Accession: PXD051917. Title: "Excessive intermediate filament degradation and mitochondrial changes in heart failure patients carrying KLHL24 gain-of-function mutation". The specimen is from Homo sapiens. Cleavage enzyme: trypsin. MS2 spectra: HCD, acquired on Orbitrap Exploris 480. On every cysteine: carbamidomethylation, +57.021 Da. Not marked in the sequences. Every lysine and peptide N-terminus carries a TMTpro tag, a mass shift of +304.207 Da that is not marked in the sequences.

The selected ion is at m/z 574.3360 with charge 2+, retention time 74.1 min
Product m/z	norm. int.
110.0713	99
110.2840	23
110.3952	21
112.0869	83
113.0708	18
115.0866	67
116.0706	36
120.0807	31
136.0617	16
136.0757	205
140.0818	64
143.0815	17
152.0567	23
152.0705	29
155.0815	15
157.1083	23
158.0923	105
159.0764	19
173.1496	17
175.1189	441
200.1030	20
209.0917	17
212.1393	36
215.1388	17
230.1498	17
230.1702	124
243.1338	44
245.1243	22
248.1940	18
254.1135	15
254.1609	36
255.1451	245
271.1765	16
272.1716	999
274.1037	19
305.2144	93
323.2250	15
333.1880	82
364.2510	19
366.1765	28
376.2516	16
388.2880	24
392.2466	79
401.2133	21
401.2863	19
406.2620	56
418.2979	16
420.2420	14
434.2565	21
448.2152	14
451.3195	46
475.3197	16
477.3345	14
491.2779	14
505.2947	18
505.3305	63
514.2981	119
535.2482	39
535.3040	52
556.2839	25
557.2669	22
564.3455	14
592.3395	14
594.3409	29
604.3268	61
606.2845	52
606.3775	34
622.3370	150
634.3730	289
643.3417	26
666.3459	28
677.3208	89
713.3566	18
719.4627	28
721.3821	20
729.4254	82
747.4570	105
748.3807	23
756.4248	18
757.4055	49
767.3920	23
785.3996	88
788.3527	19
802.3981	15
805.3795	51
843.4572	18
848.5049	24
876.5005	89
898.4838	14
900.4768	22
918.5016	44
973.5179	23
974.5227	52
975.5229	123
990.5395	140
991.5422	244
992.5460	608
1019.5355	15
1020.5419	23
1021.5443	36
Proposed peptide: SLEIEPR
Confidence: toss-up
Other possibilities: SLELEPR [toss-up]
Measured neutral mass: 1146.657 Da
Assignments, assuming the first:
175.1189	y1 +R
272.1716	y2 +P
401.2133	y3 +E
514.2981	y4 +I
643.3417	y5 +E
756.4248	y6 +L
392.2466	b1 +S
505.3305	b2 +L
634.3730	b3 +E
747.4570	b4 +I
876.5005	b5 +E
157.1083	y1-H2O
158.0923	y1-NH3
254.1609	y2-H2O
255.1451	y2-NH3
364.2510	a1
477.3345	a2
606.3775	a3
719.4627	a4
848.5049	a5
112.0869	immonium R-NH3
305.2144	whole tag